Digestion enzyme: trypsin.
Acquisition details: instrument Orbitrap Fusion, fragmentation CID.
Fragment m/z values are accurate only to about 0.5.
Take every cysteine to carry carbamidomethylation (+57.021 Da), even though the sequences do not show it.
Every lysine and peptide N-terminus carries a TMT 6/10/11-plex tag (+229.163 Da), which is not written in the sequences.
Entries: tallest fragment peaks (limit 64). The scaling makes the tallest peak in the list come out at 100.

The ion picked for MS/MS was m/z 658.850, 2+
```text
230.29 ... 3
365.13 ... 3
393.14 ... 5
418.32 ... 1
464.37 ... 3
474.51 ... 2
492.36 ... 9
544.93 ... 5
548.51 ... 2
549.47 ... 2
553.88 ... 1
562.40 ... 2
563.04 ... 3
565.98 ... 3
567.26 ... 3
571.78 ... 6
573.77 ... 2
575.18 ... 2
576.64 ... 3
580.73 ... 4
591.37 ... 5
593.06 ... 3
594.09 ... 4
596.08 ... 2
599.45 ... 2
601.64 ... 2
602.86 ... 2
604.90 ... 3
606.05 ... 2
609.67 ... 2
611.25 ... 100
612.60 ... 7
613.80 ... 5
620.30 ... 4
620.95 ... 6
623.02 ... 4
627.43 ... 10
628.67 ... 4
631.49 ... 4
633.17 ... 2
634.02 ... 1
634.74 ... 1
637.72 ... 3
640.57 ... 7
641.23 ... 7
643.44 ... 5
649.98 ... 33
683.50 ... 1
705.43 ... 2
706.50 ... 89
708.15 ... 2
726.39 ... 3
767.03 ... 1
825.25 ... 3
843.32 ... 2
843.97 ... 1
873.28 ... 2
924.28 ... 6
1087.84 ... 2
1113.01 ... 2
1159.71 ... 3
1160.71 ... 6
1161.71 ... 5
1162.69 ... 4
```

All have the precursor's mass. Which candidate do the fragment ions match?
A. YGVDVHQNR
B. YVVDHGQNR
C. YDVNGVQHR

It's B: YVVDHGQNR. b and y ions with a match: 5 for A, 11 for B and 4 for C.

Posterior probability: 99%
Fragment ions: y5 (611.25) | y6 (726.39) | b1 (393.14) | b2 (492.36) | b3 (591.37) | b4 (706.50) | b5 (843.32) | y6-H2O (708.15) | a1 (365.13) | a2 (464.37) | precursor-H2O^2+ (649.98)